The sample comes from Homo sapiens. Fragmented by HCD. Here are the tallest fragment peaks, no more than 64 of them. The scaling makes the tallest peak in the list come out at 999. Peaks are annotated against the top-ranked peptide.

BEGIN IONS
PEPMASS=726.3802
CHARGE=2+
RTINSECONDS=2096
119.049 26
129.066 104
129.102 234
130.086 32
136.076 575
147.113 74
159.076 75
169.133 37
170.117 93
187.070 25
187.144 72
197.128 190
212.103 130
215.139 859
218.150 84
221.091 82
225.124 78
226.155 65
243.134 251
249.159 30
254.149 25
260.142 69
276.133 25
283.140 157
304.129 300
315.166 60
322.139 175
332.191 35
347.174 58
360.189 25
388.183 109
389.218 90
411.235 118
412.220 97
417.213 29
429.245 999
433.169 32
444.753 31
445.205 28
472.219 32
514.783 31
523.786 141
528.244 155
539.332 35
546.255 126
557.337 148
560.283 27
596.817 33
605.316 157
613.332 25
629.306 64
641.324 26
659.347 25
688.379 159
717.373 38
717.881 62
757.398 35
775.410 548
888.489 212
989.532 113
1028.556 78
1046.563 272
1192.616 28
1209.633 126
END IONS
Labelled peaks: 147.113 is y1, 218.150 is y2, 332.191 is y3, 429.245 is y4, 557.337 is y5, 688.379 is y6, 775.410 is y7, 888.489 is y8, 444.753 is y8 2+, 989.532 is y9, 1046.563 is y10, 523.786 is y10 2+, 1209.633 is y11, 605.316 is y11 2+, 243.134 is b2, 129.102 is y1-H2O, 130.086 is y1-NH3, 315.166 is y3-NH3, 411.235 is y4-H2O, 412.220 is y4-NH3, 757.398 is y7-H2O, 1028.556 is y10-H2O, 514.783 is y10-H2O 2+, 225.124 is b2-H2O, 388.183 is b3-H2O, 445.205 is b4-H2O, 546.255 is b5-H2O, 659.347 is b6-H2O, 215.139 is a2, 717.373 is precursor-H2O 2+, 159.076 is int GT, 212.103 is int PN, 221.091 is int YG, 226.155 is int KP, 260.142 is int MK, 283.140 is int PNA, 304.129 is int YGT-H2O, 322.139 is int YGT, 347.174 is int SMK, 136.076 is imm(Y), 717.881 is precursor-H2O 2+ isotope
Proposed sequence: EIYGTISMKPNAK
Estimated probability: 99%
Mods: none
Chemical formula: C64H106N16O20S
Share of listed intensity explained: 85%
Bonds covered: 11 of 12
Protein: Protein arginine N-methyltransferase 8 (PRMT8, Q9NR22)